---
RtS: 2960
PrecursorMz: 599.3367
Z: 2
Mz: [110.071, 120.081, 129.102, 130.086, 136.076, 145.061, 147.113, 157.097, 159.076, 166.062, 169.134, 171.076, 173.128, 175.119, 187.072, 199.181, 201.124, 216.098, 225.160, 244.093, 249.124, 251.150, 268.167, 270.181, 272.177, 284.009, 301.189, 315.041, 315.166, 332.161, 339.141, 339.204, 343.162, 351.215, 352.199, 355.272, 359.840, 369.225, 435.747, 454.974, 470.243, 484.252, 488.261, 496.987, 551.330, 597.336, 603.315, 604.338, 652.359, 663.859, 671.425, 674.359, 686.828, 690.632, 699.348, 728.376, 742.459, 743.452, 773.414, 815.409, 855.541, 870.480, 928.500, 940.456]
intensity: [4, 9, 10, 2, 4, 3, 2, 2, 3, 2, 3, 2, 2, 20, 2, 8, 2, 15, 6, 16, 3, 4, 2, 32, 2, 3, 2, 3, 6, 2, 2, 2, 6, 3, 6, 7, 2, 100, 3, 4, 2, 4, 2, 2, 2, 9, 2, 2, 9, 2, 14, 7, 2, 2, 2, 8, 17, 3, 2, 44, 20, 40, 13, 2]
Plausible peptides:
1. VGLISMIDPPR - moderate, 80%
2. VGLLSMIDPPR - very low, 15%
Observed mass: 1196.659 Da
Annotated peaks for the leading candidate: a2 129.102 | b2 157.097 | int. IS-CO 173.128 | y1 175.119 | int. IS 201.124 | b3 270.181 | int. ISM 332.161 | y3-H2O 351.215 | y3-NH3 352.199 | y3 369.225 | y4 484.252 | y5 597.336 | y6 728.376 | y7 815.409 | y8 928.500

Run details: This sample is of Homo sapiens origin. Dissociation method: HCD.